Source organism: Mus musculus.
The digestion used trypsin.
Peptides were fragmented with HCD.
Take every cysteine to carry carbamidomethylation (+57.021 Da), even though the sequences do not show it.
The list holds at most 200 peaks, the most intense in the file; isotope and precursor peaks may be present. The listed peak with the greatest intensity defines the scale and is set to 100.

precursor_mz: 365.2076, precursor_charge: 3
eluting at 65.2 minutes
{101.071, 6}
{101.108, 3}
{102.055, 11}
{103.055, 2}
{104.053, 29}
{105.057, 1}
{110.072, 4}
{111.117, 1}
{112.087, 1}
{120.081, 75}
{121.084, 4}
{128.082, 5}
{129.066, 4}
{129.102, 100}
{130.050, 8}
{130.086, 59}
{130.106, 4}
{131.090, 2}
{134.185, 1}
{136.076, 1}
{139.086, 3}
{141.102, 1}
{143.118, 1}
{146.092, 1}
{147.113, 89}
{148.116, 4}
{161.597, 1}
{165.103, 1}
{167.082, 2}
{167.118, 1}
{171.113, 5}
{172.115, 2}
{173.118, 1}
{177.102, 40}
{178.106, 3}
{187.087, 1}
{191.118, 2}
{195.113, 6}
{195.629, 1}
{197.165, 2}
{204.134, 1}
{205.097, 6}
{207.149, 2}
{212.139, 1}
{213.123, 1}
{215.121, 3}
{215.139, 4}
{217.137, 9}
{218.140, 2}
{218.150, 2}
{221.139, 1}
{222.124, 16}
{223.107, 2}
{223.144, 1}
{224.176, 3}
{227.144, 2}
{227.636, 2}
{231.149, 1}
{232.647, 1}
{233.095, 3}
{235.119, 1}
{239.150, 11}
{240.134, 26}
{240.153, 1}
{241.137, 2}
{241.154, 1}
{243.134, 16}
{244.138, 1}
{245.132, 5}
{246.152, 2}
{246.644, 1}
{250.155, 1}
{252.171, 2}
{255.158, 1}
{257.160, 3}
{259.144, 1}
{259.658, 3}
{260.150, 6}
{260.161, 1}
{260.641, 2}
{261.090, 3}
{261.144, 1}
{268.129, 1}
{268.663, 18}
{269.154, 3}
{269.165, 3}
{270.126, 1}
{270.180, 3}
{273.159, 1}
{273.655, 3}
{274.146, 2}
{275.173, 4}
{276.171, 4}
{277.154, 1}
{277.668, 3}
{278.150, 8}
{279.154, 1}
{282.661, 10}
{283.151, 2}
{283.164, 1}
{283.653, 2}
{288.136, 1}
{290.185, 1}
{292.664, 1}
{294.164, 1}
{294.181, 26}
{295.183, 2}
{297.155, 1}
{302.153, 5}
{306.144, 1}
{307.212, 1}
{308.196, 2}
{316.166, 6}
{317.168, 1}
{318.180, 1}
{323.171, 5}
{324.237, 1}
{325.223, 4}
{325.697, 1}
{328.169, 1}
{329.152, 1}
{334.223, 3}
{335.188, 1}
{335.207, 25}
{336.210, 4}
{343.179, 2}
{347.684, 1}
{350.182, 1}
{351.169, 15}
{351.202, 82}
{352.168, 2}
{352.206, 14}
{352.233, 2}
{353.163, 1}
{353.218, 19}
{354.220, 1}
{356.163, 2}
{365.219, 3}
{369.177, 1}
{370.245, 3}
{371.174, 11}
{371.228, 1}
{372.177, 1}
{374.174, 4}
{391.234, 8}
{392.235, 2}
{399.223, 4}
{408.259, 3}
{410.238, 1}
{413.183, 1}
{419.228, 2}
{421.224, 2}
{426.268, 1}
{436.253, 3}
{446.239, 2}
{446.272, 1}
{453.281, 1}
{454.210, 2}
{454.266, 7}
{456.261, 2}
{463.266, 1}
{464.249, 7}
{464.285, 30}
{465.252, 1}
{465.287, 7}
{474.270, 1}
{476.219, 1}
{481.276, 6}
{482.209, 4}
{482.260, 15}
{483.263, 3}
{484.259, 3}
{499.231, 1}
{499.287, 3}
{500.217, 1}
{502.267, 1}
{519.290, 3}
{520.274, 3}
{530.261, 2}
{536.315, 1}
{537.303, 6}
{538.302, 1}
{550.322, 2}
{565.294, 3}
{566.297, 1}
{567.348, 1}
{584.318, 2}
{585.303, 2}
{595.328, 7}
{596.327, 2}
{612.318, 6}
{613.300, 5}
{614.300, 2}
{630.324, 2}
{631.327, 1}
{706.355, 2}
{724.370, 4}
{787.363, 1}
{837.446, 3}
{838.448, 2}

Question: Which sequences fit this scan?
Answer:
1) QKLEMIGFK	99%

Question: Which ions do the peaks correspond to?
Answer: 101.071 -> a1, 101.108 -> Imm-K, 102.055 -> Imm-E, 104.053 -> Imm-M, 105.057 -> Imm-M M+1, 120.081 -> b2-H2O^2, 129.102 -> y1-H2O, 130.086 -> y1-NH3, 130.106 -> y1-H2O M+1, 131.090 -> y1-NH3 M+1, 143.118 -> IG-CO internal, 147.113 -> y1, 148.116 -> y1 M+1, 171.113 -> IG internal, 177.102 -> GF-CO internal, 178.106 -> GF-CO internal M+1, 205.097 -> GF internal, 215.139 -> LE-CO internal, 217.137 -> MI-CO internal, 218.140 -> MI-CO internal M+1, 232.647 -> y4^2, 233.095 -> EM-CO internal, 239.150 -> b2-H2O, 240.134 -> b2-NH3, 240.153 -> b2-H2O M+1, 241.137 -> b2-NH3 M+1, 243.134 -> LE internal, 244.138 -> LE internal M+1, 245.132 -> MI internal, 257.160 -> b2, 261.090 -> EM internal, 276.171 -> y2-H2O, 277.154 -> y2-NH3, 294.181 -> y2, 295.183 -> y2 M+1, 302.153 -> MIG internal, 318.180 -> IGF internal, 351.202 -> y3, 352.206 -> y3 M+1, 352.233 -> b3-H2O, 353.218 -> b3-NH3, 354.220 -> b3-NH3 M+1, 356.163 -> LEM-H2O internal, 370.245 -> b3, 371.228 -> KLE internal, 374.174 -> LEM internal, 419.228 -> y7^2, 446.272 -> y4-H2O, 464.285 -> y4, 465.287 -> y4 M+1, 474.270 -> y8-H2O^2, 481.276 -> b4-H2O, 482.260 -> b4-NH3, 483.263 -> b4-NH3 M+1, 499.287 -> b4, 502.267 -> KLEM internal, 595.328 -> y5, 596.327 -> y5 M+1, 612.318 -> b5-H2O, 613.300 -> b5-NH3, 614.300 -> b5-NH3 M+1, 630.324 -> b5, 631.327 -> b5 M+1, 706.355 -> y6-H2O, 724.370 -> y6, 837.446 -> y7, 838.448 -> y7 M+1

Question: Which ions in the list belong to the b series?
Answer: b2, b3, b4 and b5.